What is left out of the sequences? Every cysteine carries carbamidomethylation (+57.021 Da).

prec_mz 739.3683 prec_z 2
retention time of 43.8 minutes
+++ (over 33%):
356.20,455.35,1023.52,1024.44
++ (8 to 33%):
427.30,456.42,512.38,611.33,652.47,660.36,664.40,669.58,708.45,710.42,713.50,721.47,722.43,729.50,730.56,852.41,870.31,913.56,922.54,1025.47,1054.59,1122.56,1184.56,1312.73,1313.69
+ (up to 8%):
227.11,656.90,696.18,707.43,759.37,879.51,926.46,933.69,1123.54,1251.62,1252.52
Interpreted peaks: 227.11 -> b2+, 356.20 -> b3+, 427.30 -> a4+, 455.35 -> b4+, 456.42 -> b4+ isotope, 512.38 -> y9++, 656.90 -> b12++, 710.42 -> y6+, 730.56 -> prec-H2O++, 879.51 -> b8-NH3+, 926.46 -> y8+, 1023.52 -> y9+, 1054.59 -> b10+, 1122.56 -> y10+, 1123.54 -> y10+ isotope, 1251.62 -> y11+, 1252.52 -> y11+ isotope, 1312.73 -> b12+, 1313.69 -> b12+ isotope
Putative peptide: LIEVPTDKSAEEM(ox)
Assignment confidence: near certain, 99%
Other contenders: none in contention
Mods: oxidation on M13
Molecular formula: C62H104N14O25S
Theoretical neutral mass: 1476.7018 Da
Matched intensity: 50%
Cleavages seen: 7 of 12
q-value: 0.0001
Neutral mass: 1476.722 Da
Residues whose order the peaks leave open: T6-D7, K8-A10

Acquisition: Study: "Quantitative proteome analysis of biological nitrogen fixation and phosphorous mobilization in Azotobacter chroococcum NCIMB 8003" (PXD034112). The sample: organism: Azotobacter chroococcum; strain: NCIMB 8003; material: cells. The peptides come from proteins digested with trypsin. Instrument: Orbitrap Fusion; fragmentation: CID. MS2 resolution: low (0.5 m/z tolerance).